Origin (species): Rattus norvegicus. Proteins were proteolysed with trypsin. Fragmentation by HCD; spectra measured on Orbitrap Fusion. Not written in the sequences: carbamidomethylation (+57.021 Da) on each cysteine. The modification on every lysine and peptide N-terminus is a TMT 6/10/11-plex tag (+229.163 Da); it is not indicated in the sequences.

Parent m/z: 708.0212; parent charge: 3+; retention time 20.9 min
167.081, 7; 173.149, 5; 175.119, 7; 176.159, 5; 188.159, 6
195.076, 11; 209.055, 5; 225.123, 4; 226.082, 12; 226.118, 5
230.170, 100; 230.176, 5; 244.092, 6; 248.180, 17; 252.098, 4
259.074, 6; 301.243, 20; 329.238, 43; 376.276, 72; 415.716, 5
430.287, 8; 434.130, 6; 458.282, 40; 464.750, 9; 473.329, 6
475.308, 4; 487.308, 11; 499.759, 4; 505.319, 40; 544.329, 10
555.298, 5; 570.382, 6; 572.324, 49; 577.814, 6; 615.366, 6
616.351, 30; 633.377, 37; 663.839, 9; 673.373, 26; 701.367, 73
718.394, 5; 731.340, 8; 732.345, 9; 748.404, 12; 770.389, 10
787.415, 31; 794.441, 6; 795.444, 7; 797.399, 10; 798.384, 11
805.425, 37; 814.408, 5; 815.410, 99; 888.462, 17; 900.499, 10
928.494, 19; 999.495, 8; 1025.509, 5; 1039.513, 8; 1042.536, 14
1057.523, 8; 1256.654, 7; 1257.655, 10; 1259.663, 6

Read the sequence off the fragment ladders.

A neutral mass of 2121.042 Da follows from the precursor at m/z 708.0212 with charge 3+.

y ladder, read from the C-terminal end, beginning with water plus a proton (19.018):
y1 376.276: +357.258 = K(+229.16)
y2 505.319: +129.043 = E
y3 633.377: +128.058 = Q
y4 748.404: +115.027 = D
y5 805.425: +57.021 = G
Gap from the last y ion to MH+: 1316.62 = a gap that this step does not resolve

The b ions, taken from the N-terminus, build up from a proton (1.007):
b1 329.238: +328.231 = V with the terminal +229.16
b2 458.282: +129.044 = E
b3 572.324: +114.042 = N
b4 701.367: +129.043 = E
b5 815.410: +114.043 = N
b6 928.494: +113.084 = L/I
b7 1042.536: +114.042 = N

Across the two ladders, b 1042.536 to the complement of y 805.425: 275.10 = tentatively M(+15.99) + Q, order unknown

From these steps alone: VENENLN(275.10 Da)GDQEK. Mass does not tell L from I, so L stands for either.

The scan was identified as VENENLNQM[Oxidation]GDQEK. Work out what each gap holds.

275.10 Da is QM[Oxidation], whose residues add up to 275.094.
The whole peptide comes to 2121.041 Da, against 2121.042 measured.

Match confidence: very high, 99%
Marked peaks:
376.276 → y1
505.319 → y2
633.377 → y3
748.404 → y4
805.425 → y5
329.238 → b1
458.282 → b2
572.324 → b3
701.367 → b4
815.410 → b5
928.494 → b6
1042.536 → b7
487.308 → y2-H2O
615.366 → y3-H2O
616.351 → y3-NH3
787.415 → y5-H2O
888.462 → y6-CH4SO
555.298 → b3-NH3
797.399 → b5-H2O
798.384 → b5-NH3
1025.509 → b7-NH3
301.243 → a1
430.287 → a2
544.329 → a3
673.373 → a4
900.499 → a6
226.082 → int EN-H2O
244.092 → int EN
230.170 → cleaved tag